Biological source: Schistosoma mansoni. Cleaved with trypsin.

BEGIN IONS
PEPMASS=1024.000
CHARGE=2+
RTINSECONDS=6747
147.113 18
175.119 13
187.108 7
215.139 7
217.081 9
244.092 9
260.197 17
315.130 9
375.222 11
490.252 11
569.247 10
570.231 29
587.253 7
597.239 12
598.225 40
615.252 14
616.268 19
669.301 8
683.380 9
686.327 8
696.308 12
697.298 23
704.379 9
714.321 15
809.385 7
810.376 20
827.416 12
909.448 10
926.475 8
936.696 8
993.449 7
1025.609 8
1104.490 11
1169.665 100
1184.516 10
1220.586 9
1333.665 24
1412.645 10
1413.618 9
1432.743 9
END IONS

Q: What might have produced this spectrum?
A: QADYHVLVQC[Carbamidomethyl]ETLDDLK
How sure: good, 90%

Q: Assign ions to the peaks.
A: y1+ 147.113; int TL 215.139; y2+ 260.197; b3+ 315.130; y3+ 375.222; y4+ 490.252; a5+ 587.253; b5-H2O+ 597.239; b5-NH3+ 598.225; b5+ 615.252; a6+ 686.327; b6-H2O+ 696.308; b6-NH3+ 697.298; y6+ 704.379; b6+ 714.321; b7-H2O+ 809.385; b7-NH3+ 810.376; b7+ 827.416; b8-NH3+ 909.448; b8+ 926.475; y8+ 993.449; y9-NH3+ 1104.490; y10+ 1220.586; y11+ 1333.665; y12+ 1432.743

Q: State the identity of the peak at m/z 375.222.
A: m/z 375.222 is labelled y3+, which refers to the last 3 residues (DLK), charge 1+.

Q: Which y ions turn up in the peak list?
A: y1, y2, y3, y4, y6, y8, y10, y11 and y12.